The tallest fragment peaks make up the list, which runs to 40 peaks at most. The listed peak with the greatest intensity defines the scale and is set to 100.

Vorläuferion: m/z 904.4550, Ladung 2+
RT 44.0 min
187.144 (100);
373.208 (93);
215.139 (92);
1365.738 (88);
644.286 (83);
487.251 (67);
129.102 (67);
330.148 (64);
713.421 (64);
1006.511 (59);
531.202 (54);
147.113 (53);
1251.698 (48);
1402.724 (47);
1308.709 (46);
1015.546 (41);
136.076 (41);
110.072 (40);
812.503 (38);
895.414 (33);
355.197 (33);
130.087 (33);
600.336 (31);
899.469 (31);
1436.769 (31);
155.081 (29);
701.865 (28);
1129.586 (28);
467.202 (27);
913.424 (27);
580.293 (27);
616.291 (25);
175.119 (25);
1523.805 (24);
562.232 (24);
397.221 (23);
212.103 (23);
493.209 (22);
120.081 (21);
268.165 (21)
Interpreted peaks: y1 at 147.11; y9 at 1015.55; y10 at 1129.59; b3 at 330.15; b4 at 493.21; y1-H2O at 129.10; y1-NH3 at 130.09; b5-H2O at 562.23; immonium Y at 136.08
What it could be:
* [Formyl]-GLMYSVNPNKVDDLSK [35%]
Observed mass: 1806.895 Da

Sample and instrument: The material is from Homo sapiens. Sample conditions: extract: 3-10 kDa ultrafiltration fraction. Proteolysis: trypsin. Which instrument and fragmentation? Orbitrap Fusion Lumos and HCD.